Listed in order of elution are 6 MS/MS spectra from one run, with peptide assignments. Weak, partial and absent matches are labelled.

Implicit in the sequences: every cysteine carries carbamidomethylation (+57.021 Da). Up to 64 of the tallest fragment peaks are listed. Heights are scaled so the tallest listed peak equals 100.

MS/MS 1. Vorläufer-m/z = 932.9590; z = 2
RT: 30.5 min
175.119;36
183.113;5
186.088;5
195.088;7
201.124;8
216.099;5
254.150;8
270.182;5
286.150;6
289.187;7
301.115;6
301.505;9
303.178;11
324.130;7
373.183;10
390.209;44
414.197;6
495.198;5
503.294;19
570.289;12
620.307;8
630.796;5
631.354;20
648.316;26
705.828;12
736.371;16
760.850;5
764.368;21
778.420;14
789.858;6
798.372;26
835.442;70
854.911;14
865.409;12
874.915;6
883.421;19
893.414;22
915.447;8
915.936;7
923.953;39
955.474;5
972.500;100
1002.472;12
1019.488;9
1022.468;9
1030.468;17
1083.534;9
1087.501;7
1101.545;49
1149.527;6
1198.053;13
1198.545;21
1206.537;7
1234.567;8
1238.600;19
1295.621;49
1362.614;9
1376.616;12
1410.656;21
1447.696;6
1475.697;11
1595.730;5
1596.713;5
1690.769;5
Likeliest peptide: VGIGQDGHEHGFQLSQR
Reliability: about even
Other candidates: VGIGQDGHEHGFQISQR, about even
Leucine and isoleucine cannot be told apart here.
Annotated peaks (best match): 175.119 -> y_1+ | 303.178 -> y_2+ | 390.209 -> y_3+ | 503.294 -> y_4+ | 631.354 -> y_5+ | 778.420 -> y_6+ | 835.442 -> y_7+ | 972.500 -> y_8+ | 1101.545 -> y_9+ | 1238.600 -> y_10+ | 1295.621 -> y_11+ | 648.316 -> y_11++ | 1410.656 -> y_12+ | 705.828 -> y_12++ | 1595.730 -> y_14+ | 798.372 -> y_14++ | 854.911 -> y_15++ | 883.421 -> y_16++ | 270.182 -> b_3+ | 570.289 -> b_6+ | 764.368 -> b_8+ | 893.414 -> b_9+ | 1030.468 -> b_10+ | 1087.501 -> b_11+ | 1234.567 -> b_12+ | 1362.614 -> b_13+ | 1475.697 -> b_14+ | 286.150 -> y_2-NH3+ | 373.183 -> y_3-NH3+ | 955.474 -> y_8-NH3+ | 1083.534 -> y_9-H2O+ | 760.850 -> y_13-H2O++ | 789.858 -> y_14-NH3++ | 874.915 -> y_16-NH3++ | 736.371 -> a_8+ | 1002.472 -> a_10+ | 923.953 -> parent-H2O++ | 183.113 -> internal LS-H2O | 186.088 -> internal GQ | 195.088 -> internal GH | 201.124 -> internal LS | 216.099 -> internal SQ | 301.115 -> internal GQD | 324.130 -> internal GHE | 414.197 -> internal IGQD

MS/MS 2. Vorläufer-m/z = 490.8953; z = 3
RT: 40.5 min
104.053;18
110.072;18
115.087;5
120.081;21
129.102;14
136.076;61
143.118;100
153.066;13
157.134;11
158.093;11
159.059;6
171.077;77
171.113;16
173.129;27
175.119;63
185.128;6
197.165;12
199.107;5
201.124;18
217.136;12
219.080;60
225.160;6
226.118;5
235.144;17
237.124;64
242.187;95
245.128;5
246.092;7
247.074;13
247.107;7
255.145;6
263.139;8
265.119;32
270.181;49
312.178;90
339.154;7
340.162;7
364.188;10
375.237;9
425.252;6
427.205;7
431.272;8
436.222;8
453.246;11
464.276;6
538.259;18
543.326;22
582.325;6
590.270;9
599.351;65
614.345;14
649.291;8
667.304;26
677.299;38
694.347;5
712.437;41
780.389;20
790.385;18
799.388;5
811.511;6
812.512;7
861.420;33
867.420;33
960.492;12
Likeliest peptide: DMTYVALSYDHR
Reliability: almost certain
Modified residues: none | Elemental formula: C64H95N17O21S | Calculated monoisotopic mass: 1469.6609 Da | Bonds covered: 9 of 11
Annotated peaks: 175.119 -> y_1+ | 312.178 -> y_2+ | 427.205 -> y_3+ | 590.270 -> y_4+ | 677.299 -> y_5+ | 339.154 -> y_5++ | 790.385 -> y_6+ | 861.420 -> y_7+ | 960.492 -> y_8+ | 247.074 -> b_2+ | 158.093 -> y_1-NH3+ | 219.080 -> a_2+ | 364.188 -> internal TYV | 104.053 -> immonium M | 110.072 -> immonium H | 136.076 -> immonium Y

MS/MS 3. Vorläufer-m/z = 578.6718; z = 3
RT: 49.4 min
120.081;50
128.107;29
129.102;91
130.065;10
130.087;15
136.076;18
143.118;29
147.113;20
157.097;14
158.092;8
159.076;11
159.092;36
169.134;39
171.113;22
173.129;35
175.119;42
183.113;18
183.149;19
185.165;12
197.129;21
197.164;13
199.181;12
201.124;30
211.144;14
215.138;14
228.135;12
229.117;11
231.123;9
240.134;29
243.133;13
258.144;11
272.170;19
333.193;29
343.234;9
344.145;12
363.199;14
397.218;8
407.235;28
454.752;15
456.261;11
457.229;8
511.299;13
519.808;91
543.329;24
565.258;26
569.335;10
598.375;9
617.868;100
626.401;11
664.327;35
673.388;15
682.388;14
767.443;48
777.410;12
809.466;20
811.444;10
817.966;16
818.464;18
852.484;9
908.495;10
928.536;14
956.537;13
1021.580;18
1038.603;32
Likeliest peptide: KLIDDLKHEVPIWK
Reliability: highly likely
Modified residues: none | Elemental formula: C82H132N20O21 | Calculated monoisotopic mass: 1732.9876 Da | Bonds covered: 4 of 13
Annotated peaks: 147.113 -> y_1+ | 333.193 -> y_2+ | 543.329 -> y_4+ | 272.170 -> y_4++ | 908.495 -> y_7+ | 454.752 -> y_7++ | 129.102 -> y_1-H2O+ | 130.087 -> y_1-NH3+ | 169.134 -> b_3-H2O++ | 809.466 -> b_7-NH3+ | 159.092 -> immonium W
Probably co-isolated: ALRLPSGNFLVSDSTR (3+), giving 175.119 -> y_1+ | 363.199 -> y_3+ | 565.258 -> y_5+ | 664.327 -> y_6+ | 777.410 -> y_7+ | 956.537 -> b_9+

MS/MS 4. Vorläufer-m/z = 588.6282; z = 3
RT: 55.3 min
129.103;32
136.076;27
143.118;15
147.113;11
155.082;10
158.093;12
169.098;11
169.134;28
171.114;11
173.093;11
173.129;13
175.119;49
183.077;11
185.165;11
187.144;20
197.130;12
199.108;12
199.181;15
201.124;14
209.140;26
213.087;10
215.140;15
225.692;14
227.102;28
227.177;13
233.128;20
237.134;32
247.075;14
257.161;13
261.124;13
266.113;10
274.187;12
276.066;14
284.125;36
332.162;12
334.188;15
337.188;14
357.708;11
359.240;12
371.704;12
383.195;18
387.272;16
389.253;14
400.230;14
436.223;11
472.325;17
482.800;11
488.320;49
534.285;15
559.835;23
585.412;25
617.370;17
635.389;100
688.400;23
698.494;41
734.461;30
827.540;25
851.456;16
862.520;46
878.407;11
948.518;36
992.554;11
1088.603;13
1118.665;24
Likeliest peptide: EATVCDPEGAVFTIVR
Reliability: almost certain
Modified residues: only the fixed ones | Elemental formula: C76H122N20O26S | Calculated monoisotopic mass: 1762.8560 Da | Bonds covered: 8 of 15
Annotated peaks: 175.119 -> y_1+ | 274.187 -> y_2+ | 387.272 -> y_3+ | 488.320 -> y_4+ | 635.389 -> y_5+ | 734.461 -> y_6+ | 862.520 -> y_8+ | 1088.603 -> y_10+ | 158.093 -> y_1-NH3+ | 257.161 -> y_2-NH3+ | 617.370 -> y_5-H2O+ | 183.077 -> b_2-H2O+ | 284.125 -> b_3-H2O+ | 383.195 -> b_4-H2O+ | 173.093 -> a_2+

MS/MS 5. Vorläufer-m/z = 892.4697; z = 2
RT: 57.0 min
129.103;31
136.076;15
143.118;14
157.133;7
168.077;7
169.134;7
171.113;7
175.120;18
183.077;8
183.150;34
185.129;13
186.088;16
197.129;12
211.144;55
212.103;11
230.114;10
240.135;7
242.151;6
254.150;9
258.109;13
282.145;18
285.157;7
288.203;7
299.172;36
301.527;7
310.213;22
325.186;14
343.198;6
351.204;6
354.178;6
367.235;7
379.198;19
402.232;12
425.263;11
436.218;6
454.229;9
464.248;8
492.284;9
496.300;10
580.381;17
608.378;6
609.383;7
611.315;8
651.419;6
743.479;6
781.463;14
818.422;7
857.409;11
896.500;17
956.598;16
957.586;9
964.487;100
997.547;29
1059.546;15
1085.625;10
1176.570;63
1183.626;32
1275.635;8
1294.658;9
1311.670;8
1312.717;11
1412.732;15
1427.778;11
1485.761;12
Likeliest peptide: QGLPLVPDPGGAAFYGPK
Reliability: highly likely
Modified residues: none | Elemental formula: C84H126N20O23 | Calculated monoisotopic mass: 1782.9305 Da | Bonds covered: 7 of 17
Annotated peaks: 464.248 -> y_4+ | 611.315 -> y_5+ | 964.487 -> y_10+ | 1176.570 -> y_12+ | 1275.635 -> y_13+ | 1485.761 -> y_15+ | 186.088 -> b_2+ | 299.172 -> b_3+ | 608.378 -> b_6+ | 129.103 -> y_1-H2O+ | 168.077 -> b_2-H2O+ | 282.145 -> b_3-NH3+ | 379.198 -> b_4-NH3+ | 492.284 -> b_5-NH3+ | 580.381 -> a_6+ | 212.103 -> internal PGG | 310.213 -> internal PLV | 354.178 -> internal PGGAA | 136.076 -> immonium Y
Probably co-isolated: EAGLTQWTDATLAHLR (2+), giving 175.120 -> y_1+ | 258.109 -> b_3+ | 288.203 -> y_2+ | 425.263 -> y_3+ | 496.300 -> y_4+ | 609.383 -> y_5+ | 781.463 -> y_7+ | 997.547 -> y_9+ | 1183.626 -> y_10+ | 1311.670 -> y_11+ | 1412.732 -> y_12+

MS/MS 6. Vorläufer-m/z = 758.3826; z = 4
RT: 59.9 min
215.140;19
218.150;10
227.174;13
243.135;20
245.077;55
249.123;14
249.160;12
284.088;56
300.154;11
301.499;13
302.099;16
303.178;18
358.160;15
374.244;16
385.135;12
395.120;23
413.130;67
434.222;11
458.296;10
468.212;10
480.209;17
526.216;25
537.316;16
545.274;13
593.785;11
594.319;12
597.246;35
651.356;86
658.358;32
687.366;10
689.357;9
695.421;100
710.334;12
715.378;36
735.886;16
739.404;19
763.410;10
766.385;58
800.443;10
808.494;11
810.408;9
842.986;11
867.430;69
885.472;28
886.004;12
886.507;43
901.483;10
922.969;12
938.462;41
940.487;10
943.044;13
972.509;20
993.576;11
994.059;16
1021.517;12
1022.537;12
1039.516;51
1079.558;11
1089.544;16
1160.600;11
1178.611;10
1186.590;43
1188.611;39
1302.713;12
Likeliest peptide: EGDELLSMNVVRPGTFVFTATDGGYAKR
Reliability: highly likely
Modified residues: none | Elemental formula: C133H208N36O43S | Calculated monoisotopic mass: 3029.4917 Da | Bonds covered: 9 of 27
Annotated peaks: 374.244 -> y_3+ | 537.316 -> y_4+ | 651.356 -> y_6+ | 766.385 -> y_7+ | 867.430 -> y_8+ | 434.222 -> y_8++ | 938.462 -> y_9+ | 1039.516 -> y_10+ | 1186.590 -> y_11+ | 593.785 -> y_11++ | 302.099 -> b_3+ | 922.969 -> b_17++ | 1021.517 -> y_10-H2O+ | 1178.611 -> y_22-H2O++ | 284.088 -> b_3-H2O+ | 413.130 -> b_4-H2O+ | 526.216 -> b_5-H2O+ | 215.140 -> internal EL-CO | 227.174 -> internal LL | 243.135 -> internal EL | 245.077 -> internal DE | 249.123 -> internal TF | 358.160 -> internal DEL

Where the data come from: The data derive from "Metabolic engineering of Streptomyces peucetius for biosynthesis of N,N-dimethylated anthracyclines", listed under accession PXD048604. In terms of species, the sample is from Streptomyces peucetius subsp. caesius. The protein sample was treated with trypsin for digestion. Note that the data were acquired on Q Exactive HF with HCD fragmentation.